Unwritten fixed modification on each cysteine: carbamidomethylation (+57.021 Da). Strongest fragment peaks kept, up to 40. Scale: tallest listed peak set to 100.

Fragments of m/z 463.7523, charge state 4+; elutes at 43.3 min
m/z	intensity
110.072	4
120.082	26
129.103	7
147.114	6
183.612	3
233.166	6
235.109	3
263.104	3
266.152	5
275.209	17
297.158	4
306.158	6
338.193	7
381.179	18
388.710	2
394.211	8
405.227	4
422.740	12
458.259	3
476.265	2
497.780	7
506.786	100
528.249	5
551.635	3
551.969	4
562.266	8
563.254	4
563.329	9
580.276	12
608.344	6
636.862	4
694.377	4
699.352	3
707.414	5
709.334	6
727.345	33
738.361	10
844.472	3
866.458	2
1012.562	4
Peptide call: QAPPADFIPAHVAFDKK (confidence 99%)
Modified residues: none | Calculated mass: 1850.9679 Da | Protein match: EF-hand domain-containing protein 1 (EFHC1, Q5JVL4) | Location: 79-95 | Organism: Homo sapiens | Neutral mass: 1850.980 Da | Order not fixed by the main ion series: Q1-A2, A13-D15
Fragment annotation: 110.072 -> immonium H; 120.082 -> immonium F; 129.103 -> y1-H2O; 147.114 -> y1; 235.109 -> int(DF-CO); 263.104 -> int(DF); 266.152 -> int(APP); 275.209 -> y2; 297.158 -> b3; 306.158 -> int(PAH); 338.193 -> y9(3+); 381.179 -> int(PPAD); 394.211 -> b4; 405.227 -> int(PAHV); 422.740 -> y7(2+); 458.259 -> y8(2+); 476.265 -> int(PAHVA); 497.780 -> y9-H2O(2+); 506.786 -> y9(2+); 528.249 -> int(PPADF); 551.635 -> y15(3+); 551.969 -> y15(3+) 13C; 562.266 -> b6-H2O; 563.254 -> b6-NH3; 563.329 -> y10(2+); 580.276 -> b6; 608.344 -> y5; 636.862 -> y11(2+); 694.377 -> y12(2+); 699.352 -> a7; 707.414 -> y6; 709.334 -> b7-H2O; 727.345 -> b7; 844.472 -> y7; 1012.562 -> y9

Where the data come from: Organism of origin: Homo sapiens. Digestion enzyme: trypsin. Fragmentation by HCD.